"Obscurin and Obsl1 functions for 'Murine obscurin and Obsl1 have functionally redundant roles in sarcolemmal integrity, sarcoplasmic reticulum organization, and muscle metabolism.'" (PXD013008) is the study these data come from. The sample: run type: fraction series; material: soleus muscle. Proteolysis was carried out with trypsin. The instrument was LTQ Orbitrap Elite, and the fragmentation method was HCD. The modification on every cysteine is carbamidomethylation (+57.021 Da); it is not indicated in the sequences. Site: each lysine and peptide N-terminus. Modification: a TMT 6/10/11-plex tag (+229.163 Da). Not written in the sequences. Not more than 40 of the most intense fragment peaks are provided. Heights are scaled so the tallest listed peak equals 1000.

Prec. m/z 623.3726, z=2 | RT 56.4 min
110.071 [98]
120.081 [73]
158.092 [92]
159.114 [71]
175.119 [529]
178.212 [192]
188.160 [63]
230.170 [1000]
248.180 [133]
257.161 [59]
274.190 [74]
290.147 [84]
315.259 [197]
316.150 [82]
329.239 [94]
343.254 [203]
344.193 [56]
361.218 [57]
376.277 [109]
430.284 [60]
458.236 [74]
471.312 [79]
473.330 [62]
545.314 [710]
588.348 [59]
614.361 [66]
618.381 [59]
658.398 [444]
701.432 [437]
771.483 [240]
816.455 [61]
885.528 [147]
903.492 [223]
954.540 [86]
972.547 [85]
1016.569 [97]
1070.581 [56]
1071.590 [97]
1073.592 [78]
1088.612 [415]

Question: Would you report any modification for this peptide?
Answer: No, none to report.

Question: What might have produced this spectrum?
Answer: ISDILNSVR, firm

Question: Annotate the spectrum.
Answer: y(1)-NH3 (158.092), y(1) (175.119), intact tag (230.170), y(2)-NH3 (257.161), y(2) (274.190), a(1) (315.259), int(SDI) (316.150), b(1) (343.254), y(3)-NH3 (344.193), y(3) (361.218), b(2) (430.284), y(4)-NH3 (458.236), b(3) (545.314), y(5) (588.348), prec-H2O²⁺ (614.361), b(4) (658.398), y(6) (701.432), b(5) (771.483), y(7) (816.455), b(6) (885.528), y(8) (903.492), b(7)-H2O (954.540), b(7) (972.547)

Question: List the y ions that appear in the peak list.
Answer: y1, y2, y3, y5, y6, y7 and y8.